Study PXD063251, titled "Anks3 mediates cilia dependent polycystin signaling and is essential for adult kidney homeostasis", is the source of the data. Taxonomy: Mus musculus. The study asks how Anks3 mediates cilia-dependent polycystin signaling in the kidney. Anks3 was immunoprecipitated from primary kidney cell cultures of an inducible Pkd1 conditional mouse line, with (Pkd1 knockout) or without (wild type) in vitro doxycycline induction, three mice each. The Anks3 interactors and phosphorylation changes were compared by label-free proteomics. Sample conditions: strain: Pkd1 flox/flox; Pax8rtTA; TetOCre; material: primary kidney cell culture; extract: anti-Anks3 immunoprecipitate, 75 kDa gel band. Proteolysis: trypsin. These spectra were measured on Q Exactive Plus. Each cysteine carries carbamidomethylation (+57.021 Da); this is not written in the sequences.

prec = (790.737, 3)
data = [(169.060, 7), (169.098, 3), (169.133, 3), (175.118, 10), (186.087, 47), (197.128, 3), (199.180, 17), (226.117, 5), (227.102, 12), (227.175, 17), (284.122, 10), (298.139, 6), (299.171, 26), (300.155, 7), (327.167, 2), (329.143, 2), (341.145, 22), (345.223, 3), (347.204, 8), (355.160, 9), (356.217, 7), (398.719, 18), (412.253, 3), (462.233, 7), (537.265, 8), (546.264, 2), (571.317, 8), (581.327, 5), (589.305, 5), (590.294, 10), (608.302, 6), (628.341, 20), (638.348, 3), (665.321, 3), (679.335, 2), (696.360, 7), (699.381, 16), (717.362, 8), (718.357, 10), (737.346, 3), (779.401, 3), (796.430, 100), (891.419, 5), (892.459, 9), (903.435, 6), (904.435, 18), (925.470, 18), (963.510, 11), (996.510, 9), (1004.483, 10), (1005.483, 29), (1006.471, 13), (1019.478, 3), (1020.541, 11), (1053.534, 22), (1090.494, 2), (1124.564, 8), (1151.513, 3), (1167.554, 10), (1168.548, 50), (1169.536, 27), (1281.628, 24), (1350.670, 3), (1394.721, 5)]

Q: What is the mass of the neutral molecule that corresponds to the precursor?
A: 2369.189 Da, where the mass equals 3 times (m/z − 1.00728).

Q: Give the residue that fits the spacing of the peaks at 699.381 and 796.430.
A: The step is 97.049; proline (P) has residue mass 97.053 and matches it.

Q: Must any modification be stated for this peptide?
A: The answer is no.

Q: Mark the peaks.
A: 169.098 is int(PA) | 169.133 is int(PV-28) | 175.118 is y1 | 197.128 is int(PV) | 199.180 is a2 | 226.117 is int(PGA) | 227.102 is int(EP) | 227.175 is b2 | 284.122 is int(EPG) | 298.139 is int(PEA) | 300.155 is int(EAV) | 329.143 is int(EAGA) | 341.145 is int(PGAD) | 345.223 is y3 | 355.160 is int(EPGA) | 356.217 is b3 | 398.719 is y8(2+) | 537.265 is int(PGADPV) | 571.317 is y5 | 581.327 is b6 | 628.341 is y6 | 696.360 is b7 | 699.381 is y7 | 779.401 is y8-17 | 796.430 is y8 | 925.470 is y9 | 963.510 is b10 | 996.510 is y10 | 1020.541 is b11 | 1053.534 is y11 | 1124.564 is y12 | 1350.670 is y14

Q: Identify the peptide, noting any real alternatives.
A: LLEPGADPVAGPEAGAEPAGPEAVR (prob. 0.99)

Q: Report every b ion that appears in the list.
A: b2, b3, b6, b7, b10 and b11.